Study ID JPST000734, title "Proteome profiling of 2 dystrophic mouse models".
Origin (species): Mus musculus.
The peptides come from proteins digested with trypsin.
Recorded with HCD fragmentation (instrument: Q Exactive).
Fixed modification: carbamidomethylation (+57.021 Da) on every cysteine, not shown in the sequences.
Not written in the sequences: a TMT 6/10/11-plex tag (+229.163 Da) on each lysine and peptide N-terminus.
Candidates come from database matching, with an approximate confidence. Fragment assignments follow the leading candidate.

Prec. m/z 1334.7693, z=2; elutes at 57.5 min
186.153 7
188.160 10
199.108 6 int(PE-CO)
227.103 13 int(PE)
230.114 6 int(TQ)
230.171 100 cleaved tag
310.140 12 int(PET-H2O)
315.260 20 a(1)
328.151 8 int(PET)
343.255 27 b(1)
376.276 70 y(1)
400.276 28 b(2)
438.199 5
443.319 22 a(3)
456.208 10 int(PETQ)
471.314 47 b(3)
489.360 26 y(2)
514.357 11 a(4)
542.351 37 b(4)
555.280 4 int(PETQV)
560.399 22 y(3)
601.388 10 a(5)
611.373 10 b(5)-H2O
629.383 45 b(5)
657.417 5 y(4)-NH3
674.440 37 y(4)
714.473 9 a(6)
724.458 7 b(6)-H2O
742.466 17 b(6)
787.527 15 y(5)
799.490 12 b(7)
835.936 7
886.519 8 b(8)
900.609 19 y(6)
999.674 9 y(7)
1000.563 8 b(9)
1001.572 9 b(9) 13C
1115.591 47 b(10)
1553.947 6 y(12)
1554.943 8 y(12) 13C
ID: LGAASLGSNDPETQVVLINAIK
ID confidence: 99%
PTMs: only the fixed ones
Monoisotopic mass: 2667.5213 Da
Mass error: +1.0 ppm
Matched intensity: 96%
Bonds covered: 17 of 21
Protein match: Talin-2 (Tln2, Q71LX4)